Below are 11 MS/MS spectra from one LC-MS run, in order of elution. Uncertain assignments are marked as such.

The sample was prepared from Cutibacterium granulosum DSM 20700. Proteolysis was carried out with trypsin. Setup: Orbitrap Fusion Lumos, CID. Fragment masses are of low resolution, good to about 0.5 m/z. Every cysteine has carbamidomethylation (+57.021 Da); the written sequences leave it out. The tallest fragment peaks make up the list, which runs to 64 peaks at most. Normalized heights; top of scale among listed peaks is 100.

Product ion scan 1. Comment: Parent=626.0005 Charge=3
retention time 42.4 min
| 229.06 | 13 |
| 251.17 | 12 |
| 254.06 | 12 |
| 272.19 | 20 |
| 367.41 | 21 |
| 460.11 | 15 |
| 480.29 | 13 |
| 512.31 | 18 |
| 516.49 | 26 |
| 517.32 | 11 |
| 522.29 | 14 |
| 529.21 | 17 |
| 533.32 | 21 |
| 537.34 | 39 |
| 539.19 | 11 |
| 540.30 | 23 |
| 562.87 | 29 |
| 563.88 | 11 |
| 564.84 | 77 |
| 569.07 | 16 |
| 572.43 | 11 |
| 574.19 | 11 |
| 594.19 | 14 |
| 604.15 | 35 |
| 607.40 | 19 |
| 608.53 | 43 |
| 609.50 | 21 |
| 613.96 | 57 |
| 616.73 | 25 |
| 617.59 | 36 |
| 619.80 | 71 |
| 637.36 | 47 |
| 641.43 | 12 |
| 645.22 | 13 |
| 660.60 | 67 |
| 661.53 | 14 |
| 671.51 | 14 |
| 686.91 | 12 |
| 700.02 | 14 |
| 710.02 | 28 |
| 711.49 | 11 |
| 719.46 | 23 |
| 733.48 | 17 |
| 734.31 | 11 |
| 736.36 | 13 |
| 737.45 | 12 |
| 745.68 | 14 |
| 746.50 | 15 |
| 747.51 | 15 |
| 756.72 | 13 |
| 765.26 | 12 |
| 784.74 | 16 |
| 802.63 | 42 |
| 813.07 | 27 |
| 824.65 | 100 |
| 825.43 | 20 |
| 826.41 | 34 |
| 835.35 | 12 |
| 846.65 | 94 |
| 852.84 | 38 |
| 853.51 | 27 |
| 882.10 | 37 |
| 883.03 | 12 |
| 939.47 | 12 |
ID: LDDNVILVNENSQFKK
Assignment confidence: 90%
PTMs: none; Bond coverage: 6 of 15
Peak identities:
637.36 → y5
604.15 → y10^2
660.60 → y11^2
710.02 → y12^2
824.65 → y14^2
882.10 → y15^2
229.06 → b2
533.32 → y4-17

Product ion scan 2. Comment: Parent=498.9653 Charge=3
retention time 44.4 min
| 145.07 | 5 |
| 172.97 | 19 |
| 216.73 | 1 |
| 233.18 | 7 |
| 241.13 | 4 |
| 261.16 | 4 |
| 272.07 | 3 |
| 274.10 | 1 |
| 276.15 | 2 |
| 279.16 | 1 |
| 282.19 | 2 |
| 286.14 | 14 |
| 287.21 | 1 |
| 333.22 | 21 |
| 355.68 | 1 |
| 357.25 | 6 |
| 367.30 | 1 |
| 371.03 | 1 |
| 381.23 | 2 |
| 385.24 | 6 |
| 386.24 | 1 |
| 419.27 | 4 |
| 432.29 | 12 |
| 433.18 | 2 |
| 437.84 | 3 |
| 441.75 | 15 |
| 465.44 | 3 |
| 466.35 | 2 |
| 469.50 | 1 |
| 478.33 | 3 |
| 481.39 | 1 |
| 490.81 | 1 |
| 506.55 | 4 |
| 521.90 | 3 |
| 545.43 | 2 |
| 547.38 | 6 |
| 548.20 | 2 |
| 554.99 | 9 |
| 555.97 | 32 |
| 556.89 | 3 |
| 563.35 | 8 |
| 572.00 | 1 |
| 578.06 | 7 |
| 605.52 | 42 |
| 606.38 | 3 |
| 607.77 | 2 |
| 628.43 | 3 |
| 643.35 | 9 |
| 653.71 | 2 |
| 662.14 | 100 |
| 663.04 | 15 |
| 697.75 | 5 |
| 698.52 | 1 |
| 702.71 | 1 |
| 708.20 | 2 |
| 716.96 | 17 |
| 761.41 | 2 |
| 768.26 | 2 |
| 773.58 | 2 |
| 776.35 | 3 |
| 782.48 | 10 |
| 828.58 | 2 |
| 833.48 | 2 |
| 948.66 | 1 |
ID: TALVVHLVDKFPR
Assignment confidence: 99%
PTMs: none; Bond coverage: 9 of 12
Peak identities:
272.07 → y2
419.27 → y3
547.38 → y4
437.84 → y7^2
506.55 → y8^2
555.97 → y9^2
605.52 → y10^2
441.75 → y11^3
465.44 → y12^3
172.97 → b2
286.14 → b3
385.24 → b4
145.07 → a2
357.25 → a4
662.14 → y11^2 or y5
386.24 → b4 isotope
548.20 → y4 isotope

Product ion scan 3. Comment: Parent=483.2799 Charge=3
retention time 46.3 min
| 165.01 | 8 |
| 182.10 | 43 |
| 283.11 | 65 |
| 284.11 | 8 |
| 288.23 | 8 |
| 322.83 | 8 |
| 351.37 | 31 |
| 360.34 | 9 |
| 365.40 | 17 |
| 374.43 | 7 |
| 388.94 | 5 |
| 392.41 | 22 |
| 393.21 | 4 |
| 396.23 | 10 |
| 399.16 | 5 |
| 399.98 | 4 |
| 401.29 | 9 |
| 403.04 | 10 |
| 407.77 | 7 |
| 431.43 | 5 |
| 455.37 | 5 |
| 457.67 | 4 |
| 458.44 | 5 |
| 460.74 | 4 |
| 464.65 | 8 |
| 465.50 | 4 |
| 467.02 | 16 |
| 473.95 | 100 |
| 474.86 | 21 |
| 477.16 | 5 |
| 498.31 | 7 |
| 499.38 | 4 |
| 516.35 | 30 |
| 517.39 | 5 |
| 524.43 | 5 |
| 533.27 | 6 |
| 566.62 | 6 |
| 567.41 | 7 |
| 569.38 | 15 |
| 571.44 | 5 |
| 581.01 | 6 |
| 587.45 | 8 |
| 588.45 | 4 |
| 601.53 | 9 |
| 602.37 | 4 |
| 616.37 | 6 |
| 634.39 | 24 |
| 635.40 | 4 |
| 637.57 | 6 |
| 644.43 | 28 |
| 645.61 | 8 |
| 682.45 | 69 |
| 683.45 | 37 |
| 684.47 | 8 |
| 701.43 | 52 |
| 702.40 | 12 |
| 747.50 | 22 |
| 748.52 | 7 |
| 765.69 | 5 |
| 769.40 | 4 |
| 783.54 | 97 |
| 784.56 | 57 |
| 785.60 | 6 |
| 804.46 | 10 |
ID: KLAGYTLGGADLLR
Assignment confidence: 99%
PTMs: none; Bond coverage: 9 of 13
Peak identities:
288.23 → y2
401.29 → y3
516.35 → y4
587.45 → y5
644.43 → y6
322.83 → y6^2
701.43 → y7
351.37 → y7^2
407.77 → y8^2
533.27 → b5
634.39 → b6
747.50 → b7
374.43 → b7^2
804.46 → b8
403.04 → b8^2
431.43 → b9^2
467.02 → b10^2
524.43 → b11^2
581.01 → b12^2
637.57 → b13^2
498.31 → y4-18
569.38 → y5-18
616.37 → b6-18
365.40 → b7-18^2
517.39 → y4 isotope
635.40 → b6 isotope
645.61 → y6 isotope
702.40 → y7 isotope
748.52 → b7 isotope

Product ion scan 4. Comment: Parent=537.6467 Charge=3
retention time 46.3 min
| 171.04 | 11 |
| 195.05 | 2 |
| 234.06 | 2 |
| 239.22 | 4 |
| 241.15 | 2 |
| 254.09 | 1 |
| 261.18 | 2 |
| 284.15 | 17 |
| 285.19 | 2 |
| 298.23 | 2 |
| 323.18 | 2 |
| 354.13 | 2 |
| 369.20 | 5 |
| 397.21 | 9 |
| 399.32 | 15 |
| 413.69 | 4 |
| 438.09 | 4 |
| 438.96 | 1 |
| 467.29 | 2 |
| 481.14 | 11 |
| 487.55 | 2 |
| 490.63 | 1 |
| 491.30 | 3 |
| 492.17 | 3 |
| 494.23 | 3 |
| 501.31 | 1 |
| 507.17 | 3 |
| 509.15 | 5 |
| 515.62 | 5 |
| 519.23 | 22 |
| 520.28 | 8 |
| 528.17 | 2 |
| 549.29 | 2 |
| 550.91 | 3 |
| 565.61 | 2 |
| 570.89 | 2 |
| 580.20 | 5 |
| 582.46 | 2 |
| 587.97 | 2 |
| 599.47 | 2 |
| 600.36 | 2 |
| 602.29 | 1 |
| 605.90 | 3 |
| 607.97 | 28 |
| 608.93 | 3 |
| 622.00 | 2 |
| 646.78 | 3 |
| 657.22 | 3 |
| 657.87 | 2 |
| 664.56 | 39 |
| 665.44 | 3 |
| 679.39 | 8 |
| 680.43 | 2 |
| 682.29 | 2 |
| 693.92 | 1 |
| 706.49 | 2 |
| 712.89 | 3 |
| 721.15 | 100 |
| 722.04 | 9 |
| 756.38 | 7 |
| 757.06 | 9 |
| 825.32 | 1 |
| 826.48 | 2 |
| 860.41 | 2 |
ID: VALLNAAQEVDLAKR
Assignment confidence: 99%
PTMs: none; Bond coverage: 5 of 14
Peak identities:
550.91 → y10^2
607.97 → y11^2
664.56 → y12^2
721.15 → y13^2
481.14 → y13^3
756.38 → y14^2
171.04 → b2
284.15 → b3
397.21 → b4
494.23 → b5-17

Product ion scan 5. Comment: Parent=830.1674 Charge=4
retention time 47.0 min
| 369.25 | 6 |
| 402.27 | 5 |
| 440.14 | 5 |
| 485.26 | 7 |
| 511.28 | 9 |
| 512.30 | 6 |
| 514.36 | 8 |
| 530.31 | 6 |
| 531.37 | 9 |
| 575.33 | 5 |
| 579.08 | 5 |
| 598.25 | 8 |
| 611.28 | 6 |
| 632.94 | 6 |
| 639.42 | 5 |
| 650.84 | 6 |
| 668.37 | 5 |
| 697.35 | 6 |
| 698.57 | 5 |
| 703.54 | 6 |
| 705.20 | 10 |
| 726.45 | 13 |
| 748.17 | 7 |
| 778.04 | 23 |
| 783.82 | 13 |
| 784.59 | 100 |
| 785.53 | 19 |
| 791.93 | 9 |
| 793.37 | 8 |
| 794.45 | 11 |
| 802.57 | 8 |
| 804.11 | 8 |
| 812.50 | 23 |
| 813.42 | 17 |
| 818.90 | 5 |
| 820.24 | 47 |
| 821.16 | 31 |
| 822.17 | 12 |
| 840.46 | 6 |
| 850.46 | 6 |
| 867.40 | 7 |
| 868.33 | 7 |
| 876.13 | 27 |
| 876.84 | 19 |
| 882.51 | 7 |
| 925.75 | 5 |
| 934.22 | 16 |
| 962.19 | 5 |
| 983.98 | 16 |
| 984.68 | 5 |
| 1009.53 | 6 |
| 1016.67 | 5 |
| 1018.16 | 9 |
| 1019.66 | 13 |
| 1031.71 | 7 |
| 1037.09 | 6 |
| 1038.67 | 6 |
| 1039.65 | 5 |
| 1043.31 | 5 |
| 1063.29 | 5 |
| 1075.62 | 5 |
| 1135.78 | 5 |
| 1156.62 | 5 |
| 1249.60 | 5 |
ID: GKPLDNPQQDTSAVDLAPASGVNYSGHLPGGVR
Assignment confidence: 90%
PTMs: none; Bond coverage: 10 of 32
Peak identities:
485.26 → y5
598.25 → y6
1156.62 → y11
784.59 → y16^2
820.24 → y17^2
876.84 → y18^2
934.22 → y19^2
983.98 → y20^2
511.28 → b5
850.46 → b8
726.45 → b14^2
783.82 → b15^2
840.46 → b16^2
876.13 → b17^2

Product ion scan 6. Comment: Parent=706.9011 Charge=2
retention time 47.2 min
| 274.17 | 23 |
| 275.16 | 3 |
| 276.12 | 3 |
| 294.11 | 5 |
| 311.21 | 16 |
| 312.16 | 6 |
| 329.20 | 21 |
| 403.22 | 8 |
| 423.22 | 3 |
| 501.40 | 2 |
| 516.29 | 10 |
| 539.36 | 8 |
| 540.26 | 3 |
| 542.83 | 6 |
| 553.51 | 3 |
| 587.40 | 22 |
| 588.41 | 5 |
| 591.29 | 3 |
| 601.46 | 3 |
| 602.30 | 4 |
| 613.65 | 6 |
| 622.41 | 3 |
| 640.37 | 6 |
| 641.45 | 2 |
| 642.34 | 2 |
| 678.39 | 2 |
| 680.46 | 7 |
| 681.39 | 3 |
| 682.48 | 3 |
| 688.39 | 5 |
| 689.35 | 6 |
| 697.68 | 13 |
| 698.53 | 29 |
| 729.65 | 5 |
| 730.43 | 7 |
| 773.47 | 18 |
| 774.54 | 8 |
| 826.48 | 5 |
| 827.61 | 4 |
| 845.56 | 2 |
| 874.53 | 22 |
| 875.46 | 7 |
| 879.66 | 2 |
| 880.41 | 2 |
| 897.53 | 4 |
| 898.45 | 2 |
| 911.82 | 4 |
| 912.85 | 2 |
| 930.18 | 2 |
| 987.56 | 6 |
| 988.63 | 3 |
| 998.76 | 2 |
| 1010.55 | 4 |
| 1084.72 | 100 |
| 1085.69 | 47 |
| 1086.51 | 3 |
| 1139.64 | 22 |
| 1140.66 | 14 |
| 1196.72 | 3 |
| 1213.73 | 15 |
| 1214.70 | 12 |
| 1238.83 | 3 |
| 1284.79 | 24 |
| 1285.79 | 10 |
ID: KAEPLTWAIEVR
Assignment confidence: 99%
PTMs: none; Bond coverage: 11 of 11
Peak identities:
274.17 → y2
403.22 → y3
516.29 → y4
587.40 → y5
773.47 → y6
874.53 → y7
987.56 → y8
1084.72 → y9
542.83 → y9^2
1213.73 → y10
1284.79 → y11
329.20 → b3
539.36 → b5
640.37 → b6
826.48 → b7
897.53 → b8
1010.55 → b9
1139.64 → b10
1238.83 → b11
1196.72 → y10-17
311.21 → b3-18
622.41 → b6-18
879.66 → b8-18
880.41 → b8-17
697.68 → p-18^2
540.26 → b5 isotope
588.41 → y5 isotope
641.45 → b6 isotope
774.54 → y6 isotope
827.61 → b7 isotope
875.46 → y7 isotope
898.45 → b8 isotope
988.63 → y8 isotope
1085.69 → y9 isotope
1140.66 → b10 isotope
1214.70 → y10 isotope
1285.79 → y11 isotope

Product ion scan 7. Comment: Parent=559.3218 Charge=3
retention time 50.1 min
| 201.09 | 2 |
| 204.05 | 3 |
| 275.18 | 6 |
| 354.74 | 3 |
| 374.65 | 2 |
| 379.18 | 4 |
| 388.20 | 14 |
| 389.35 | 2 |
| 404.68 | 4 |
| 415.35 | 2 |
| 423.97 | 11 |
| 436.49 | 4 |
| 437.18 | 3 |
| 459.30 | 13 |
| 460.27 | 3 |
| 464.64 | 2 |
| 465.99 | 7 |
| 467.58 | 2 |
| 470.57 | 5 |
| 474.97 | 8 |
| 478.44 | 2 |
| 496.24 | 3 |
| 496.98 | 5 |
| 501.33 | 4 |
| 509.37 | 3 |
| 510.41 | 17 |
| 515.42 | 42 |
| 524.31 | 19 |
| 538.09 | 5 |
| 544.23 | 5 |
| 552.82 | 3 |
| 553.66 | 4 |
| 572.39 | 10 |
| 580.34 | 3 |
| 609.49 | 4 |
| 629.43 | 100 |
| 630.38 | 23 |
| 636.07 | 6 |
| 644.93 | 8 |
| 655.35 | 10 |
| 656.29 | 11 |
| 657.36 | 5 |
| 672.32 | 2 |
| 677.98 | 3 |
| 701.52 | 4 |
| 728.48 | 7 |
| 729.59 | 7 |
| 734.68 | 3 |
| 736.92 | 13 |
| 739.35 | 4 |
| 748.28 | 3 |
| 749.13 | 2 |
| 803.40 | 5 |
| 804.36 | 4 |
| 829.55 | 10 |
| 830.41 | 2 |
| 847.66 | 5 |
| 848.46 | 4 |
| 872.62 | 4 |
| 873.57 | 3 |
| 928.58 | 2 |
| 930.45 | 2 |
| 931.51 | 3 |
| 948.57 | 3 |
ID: TGGHLNPAVTVGLALAGK
Assignment confidence: 99%
PTMs: none; Bond coverage: 10 of 17
Peak identities:
204.05 → y2
275.18 → y3
388.20 → y4
459.30 → y5
572.39 → y6
629.43 → y7
728.48 → y8
829.55 → y9
928.58 → y10
580.34 → b6
948.57 → b10
474.97 → b10^2
524.31 → b11^2
552.82 → b12^2
609.49 → b13^2
644.93 → b14^2
701.52 → b15^2
736.92 → b16^2
930.45 → b10-18
515.42 → b11-18^2
389.35 → y4 isotope
460.27 → y5 isotope
630.38 → y7 isotope

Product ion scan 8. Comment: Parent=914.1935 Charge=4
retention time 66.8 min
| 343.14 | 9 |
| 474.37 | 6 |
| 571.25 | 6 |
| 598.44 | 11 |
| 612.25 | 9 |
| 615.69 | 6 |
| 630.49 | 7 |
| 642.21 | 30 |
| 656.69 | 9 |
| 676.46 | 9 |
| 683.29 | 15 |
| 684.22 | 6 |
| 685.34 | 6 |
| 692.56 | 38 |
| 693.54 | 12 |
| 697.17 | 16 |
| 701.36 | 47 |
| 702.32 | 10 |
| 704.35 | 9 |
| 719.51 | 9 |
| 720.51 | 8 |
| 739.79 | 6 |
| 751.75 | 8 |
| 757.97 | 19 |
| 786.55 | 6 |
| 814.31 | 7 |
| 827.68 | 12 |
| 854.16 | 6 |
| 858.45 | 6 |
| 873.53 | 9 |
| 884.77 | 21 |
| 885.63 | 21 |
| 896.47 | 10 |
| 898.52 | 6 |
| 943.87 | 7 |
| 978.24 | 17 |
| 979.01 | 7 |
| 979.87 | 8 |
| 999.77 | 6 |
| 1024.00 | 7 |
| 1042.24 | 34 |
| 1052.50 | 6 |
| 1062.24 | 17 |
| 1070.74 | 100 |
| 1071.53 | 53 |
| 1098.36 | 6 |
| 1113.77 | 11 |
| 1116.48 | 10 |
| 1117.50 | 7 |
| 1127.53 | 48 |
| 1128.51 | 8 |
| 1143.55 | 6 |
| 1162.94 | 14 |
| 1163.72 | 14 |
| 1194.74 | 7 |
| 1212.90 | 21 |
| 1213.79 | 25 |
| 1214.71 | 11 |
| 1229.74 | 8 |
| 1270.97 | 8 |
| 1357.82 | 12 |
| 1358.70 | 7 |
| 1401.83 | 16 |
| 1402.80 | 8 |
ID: TEDGANITADQITALGQWDATAQPSHEIQFTPAR
Assignment confidence: 90%
PTMs: none; Bond coverage: 13 of 33
Peak identities:
343.14 → y3
719.51 → y6
827.68 → y15^2
978.24 → y17^2
1042.24 → y18^2
1070.74 → y19^2
1127.53 → y20^2
1162.94 → y21^2
474.37 → b5
701.36 → b7
873.53 → b9
1116.48 → b11
1229.74 → b12
1401.83 → b14
757.97 → b15^2
571.25 → b6-17
683.29 → b7-18
1113.77 → b22-18^2
702.32 → b7 isotope
1117.50 → b11 isotope
1402.80 → b14 isotope

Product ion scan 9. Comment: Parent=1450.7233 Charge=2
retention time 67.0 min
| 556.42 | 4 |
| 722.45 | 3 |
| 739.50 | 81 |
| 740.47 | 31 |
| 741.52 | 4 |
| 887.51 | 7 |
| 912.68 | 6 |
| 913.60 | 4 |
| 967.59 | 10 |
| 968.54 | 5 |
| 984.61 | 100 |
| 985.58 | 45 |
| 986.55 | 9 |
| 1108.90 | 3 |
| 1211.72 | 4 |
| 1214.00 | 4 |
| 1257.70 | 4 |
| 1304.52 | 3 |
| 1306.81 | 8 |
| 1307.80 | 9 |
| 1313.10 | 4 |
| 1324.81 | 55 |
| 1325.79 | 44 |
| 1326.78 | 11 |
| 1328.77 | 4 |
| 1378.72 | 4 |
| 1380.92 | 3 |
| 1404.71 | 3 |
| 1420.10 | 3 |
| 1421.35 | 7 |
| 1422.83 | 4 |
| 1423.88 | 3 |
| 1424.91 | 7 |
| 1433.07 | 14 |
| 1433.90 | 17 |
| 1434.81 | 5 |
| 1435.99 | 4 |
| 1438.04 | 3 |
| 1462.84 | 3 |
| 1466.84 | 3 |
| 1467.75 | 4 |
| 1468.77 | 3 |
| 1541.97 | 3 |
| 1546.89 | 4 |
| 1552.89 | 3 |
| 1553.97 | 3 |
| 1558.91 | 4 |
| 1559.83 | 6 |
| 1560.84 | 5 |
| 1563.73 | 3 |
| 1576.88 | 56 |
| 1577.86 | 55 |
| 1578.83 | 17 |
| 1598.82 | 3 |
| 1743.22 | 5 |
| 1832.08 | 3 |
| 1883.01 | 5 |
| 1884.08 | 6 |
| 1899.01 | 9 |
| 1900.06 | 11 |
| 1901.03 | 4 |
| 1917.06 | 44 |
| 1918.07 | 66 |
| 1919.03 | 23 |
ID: RSVWIIGGDGWAYDIGSGGVDHVLASGR
Assignment confidence: 60%
Peak identities:
739.50 → y7
1211.72 → y13
1324.81 → y14
1917.06 → y19
984.61 → b9
1576.88 → b14
722.45 → y7-17
1306.81 → y14-18
1307.80 → y14-17
1422.83 → y15-17
1899.01 → y19-18
967.59 → b9-17
1558.91 → b14-18
1559.83 → b14-17
1433.90 → a13
740.47 → y7 isotope
968.54 → b9-17 isotope
985.58 → b9 isotope
1325.79 → y14 isotope
1423.88 → y15-17 isotope
1560.84 → b14-17 isotope
1577.86 → b14 isotope
1900.06 → y19-18 isotope

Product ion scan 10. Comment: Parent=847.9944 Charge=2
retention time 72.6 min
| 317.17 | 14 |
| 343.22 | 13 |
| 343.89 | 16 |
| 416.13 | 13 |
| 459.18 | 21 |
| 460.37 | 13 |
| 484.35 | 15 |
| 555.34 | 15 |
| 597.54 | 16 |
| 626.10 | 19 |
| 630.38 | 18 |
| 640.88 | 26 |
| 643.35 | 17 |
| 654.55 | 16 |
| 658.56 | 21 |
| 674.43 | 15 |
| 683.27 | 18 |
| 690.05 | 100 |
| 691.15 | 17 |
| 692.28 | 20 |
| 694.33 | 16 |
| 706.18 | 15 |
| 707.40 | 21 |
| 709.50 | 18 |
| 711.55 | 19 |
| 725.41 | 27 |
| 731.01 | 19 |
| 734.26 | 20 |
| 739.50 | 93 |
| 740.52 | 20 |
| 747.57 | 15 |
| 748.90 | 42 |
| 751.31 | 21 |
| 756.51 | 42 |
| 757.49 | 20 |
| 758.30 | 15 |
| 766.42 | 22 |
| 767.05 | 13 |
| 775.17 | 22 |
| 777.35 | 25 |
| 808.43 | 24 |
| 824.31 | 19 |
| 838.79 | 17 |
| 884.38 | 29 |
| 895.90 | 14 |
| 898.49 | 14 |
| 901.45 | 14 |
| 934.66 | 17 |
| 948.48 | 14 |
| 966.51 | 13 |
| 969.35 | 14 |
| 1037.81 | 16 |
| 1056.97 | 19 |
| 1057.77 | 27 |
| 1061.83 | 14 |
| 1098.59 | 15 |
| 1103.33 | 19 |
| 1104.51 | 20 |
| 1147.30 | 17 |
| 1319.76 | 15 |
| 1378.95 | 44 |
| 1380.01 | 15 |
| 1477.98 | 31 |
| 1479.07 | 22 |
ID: KGAALNAVQLAELVVAQ
Assignment confidence: 99%
PTMs: none; Bond coverage: 7 of 16
Peak identities:
317.17 → y3
416.13 → y4
658.56 → y6
555.34 → b6
725.41 → b8
966.51 → b10
1037.81 → b11
1378.95 → b14
690.05 → b14^2
1477.98 → b15
739.50 → b15^2
711.55 → y7-18
707.40 → b8-18
1380.01 → b14 isotope
1479.07 → b15 isotope

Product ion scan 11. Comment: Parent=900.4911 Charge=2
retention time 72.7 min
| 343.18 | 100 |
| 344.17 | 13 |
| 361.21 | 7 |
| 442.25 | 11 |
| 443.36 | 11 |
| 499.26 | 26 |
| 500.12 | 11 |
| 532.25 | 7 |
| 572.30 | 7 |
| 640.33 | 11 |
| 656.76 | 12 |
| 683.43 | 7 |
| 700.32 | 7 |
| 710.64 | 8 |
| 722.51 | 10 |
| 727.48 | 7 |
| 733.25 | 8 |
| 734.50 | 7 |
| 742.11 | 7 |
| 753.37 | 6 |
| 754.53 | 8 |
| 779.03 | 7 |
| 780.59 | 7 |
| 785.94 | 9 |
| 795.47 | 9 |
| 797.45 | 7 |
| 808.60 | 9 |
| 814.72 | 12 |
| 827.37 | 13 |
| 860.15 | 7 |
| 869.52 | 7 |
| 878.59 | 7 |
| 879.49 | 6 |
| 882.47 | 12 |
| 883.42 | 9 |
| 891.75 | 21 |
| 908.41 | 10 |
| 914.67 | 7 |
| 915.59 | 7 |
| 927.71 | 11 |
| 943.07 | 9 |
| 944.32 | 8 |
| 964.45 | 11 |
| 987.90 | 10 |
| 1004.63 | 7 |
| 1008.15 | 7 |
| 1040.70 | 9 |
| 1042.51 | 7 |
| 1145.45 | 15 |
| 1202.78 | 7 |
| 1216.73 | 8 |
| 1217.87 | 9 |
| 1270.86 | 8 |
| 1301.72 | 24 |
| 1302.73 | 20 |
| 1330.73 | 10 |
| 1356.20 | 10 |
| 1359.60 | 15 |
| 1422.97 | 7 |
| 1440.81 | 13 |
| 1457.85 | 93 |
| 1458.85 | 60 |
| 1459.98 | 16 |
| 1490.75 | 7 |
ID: QSAALLAM[Oxidation]ALSDIGVPAR
Assignment confidence: 99%
PTMs: oxidation on M8; Bond coverage: 7 of 17
Peak identities:
343.18 → y3
442.25 → y4
499.26 → y5
727.48 → y7
927.71 → y9
1145.45 → y11
1216.73 → y12
1301.72 → b13
1457.85 → b15
797.45 → y8-17
1440.81 → b15-17
1330.73 → a14
891.75 → p-18^2
500.12 → y5 isotope
1302.73 → b13 isotope
1458.85 → b15 isotope